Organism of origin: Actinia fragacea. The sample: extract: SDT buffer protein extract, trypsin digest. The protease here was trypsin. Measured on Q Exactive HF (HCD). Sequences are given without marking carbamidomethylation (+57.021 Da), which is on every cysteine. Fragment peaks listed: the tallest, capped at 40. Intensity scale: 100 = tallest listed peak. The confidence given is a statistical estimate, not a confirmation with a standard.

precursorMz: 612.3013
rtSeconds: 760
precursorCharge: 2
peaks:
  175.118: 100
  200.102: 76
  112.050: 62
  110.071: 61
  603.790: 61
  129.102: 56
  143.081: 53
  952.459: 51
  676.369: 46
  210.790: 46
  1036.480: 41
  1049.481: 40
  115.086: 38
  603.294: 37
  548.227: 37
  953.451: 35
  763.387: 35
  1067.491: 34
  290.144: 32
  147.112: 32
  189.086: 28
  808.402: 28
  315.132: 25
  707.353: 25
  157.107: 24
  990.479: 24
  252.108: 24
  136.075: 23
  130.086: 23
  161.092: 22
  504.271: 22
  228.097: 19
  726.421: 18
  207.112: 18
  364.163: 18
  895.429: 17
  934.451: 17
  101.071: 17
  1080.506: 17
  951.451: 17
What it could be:
1. RPLPPDEEDR | 70%
Neutral mass: 1222.588 Da
Peak identities: 157.11 y1-H2O; 175.12 y1; 290.14 y2; 548.23 y4; 603.29 precursor-H2O(2+); 603.79 precursor-NH3(2+); 676.37 b6; 934.45 b8; 1049.48 b9; 1067.49 y9